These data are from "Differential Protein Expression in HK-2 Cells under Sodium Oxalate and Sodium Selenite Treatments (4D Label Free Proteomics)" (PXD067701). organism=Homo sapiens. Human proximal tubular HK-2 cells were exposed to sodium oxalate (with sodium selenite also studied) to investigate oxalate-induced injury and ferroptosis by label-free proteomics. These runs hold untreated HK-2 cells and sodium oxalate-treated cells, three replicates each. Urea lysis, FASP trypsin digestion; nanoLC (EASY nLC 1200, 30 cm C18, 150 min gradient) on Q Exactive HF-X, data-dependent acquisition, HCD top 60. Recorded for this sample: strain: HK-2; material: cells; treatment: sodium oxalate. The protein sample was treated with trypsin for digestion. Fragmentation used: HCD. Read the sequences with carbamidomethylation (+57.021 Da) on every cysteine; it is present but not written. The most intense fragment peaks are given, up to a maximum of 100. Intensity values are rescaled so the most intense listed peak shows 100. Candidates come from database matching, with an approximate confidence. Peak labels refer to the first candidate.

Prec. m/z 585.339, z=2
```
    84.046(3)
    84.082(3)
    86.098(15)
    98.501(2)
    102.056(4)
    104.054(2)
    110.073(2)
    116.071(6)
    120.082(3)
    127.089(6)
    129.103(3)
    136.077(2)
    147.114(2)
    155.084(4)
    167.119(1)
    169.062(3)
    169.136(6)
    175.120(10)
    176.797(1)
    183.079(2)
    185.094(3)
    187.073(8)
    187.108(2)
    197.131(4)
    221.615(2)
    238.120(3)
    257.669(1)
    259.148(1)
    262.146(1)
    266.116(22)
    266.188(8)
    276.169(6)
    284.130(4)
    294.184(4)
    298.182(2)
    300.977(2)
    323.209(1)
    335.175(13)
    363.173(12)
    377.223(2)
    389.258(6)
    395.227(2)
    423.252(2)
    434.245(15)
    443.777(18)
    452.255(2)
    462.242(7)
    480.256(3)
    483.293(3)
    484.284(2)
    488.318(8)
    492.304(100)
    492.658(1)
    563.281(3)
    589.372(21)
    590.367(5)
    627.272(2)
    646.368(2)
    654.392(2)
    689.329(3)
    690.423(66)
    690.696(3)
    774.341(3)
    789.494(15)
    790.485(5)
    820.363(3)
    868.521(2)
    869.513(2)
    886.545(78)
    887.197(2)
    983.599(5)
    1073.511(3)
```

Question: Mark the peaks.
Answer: 175.120: y1 | 276.169: y2 | 389.258: y3 | 589.372: y5 | 690.423: y6 | 789.494: y7 | 886.545: y8 | 443.777: y8++ | 983.599: y9 | 492.304: y9++ | 187.073: b2 | 284.130: b3 | 480.256: b5 | 869.513: y8-NH3 | 483.293: y9-H2O++ | 169.062: b2-H2O | 266.116: b3-H2O | 363.173: b4-H2O | 462.242: b5-H2O | 102.056: a1 | 452.255: a5 | 127.089: int(GP-CO) | 155.084: int(GP) | 169.136: int(PV-CO) | 197.131: int(PV) | 294.184: int(PPV) | 298.182: int(PVT) | 84.046: immonium E-H2O | 86.098: immonium L/I

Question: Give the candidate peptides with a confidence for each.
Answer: EGPPVTTVLTR [99%]

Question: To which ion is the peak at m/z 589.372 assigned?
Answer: Assignment for m/z 589.372: y5, i.e. the last 5 residues (TVLTR), charge 1+.

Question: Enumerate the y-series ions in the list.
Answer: y1, y2, y3, y5, y6, y7, y8 and y9.